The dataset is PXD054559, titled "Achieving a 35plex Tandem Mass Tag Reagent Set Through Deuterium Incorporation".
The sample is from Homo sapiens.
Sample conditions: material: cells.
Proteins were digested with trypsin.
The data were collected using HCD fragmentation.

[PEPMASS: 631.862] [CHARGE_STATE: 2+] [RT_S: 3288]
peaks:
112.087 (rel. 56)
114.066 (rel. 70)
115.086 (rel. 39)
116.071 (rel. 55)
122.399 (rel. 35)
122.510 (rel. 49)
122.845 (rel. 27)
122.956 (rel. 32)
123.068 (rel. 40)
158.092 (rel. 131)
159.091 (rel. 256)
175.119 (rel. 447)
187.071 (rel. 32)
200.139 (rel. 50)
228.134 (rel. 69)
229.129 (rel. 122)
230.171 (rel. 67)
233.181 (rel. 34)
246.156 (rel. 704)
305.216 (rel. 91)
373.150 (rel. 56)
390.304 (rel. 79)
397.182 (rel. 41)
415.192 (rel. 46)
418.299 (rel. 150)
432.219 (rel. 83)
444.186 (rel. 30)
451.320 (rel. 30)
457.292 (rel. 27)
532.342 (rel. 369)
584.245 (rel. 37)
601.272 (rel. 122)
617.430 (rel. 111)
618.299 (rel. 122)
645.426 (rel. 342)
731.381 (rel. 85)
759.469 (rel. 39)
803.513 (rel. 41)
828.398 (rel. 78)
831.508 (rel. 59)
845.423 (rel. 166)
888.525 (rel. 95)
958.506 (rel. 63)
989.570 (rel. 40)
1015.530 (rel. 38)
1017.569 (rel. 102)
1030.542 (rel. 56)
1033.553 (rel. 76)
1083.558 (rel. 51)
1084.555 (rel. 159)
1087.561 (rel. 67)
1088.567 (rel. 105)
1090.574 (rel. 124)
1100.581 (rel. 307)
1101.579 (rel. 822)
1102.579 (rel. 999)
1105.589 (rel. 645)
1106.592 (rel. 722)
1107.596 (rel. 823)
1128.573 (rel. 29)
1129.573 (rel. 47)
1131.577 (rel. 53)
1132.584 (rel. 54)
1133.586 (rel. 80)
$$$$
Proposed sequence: [TMTpro]-LNIWGEAR
Conf.: 99%
Other candidates: none close
PTMs: a TMTpro tag on the N-terminus | Bonds covered: 7 of 7 | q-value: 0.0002 | Protein match: General transcription factor 3C polypeptide 1 (GTF3C1, Q12789) | Stretches of unproven order: none
Explained peaks:
immonium R-NH3: 112.087
y1-NH3: 158.092
immonium W: 159.091
y1: 175.119
y2-NH3: 229.129
y2: 246.156
intact tag: 305.216
internal-WGE: 373.150
a1: 390.304
y4-NH3: 415.192
b1: 418.299
y4: 432.219
internal-WGEA: 444.186
b2: 532.342
y5-NH3: 601.272
a3: 617.430
y5: 618.299
b3: 645.426
y6: 731.381
a4: 803.513
y7-NH3: 828.398
b4: 831.508
y7: 845.423
b5: 888.525
a6: 989.570
b6: 1017.569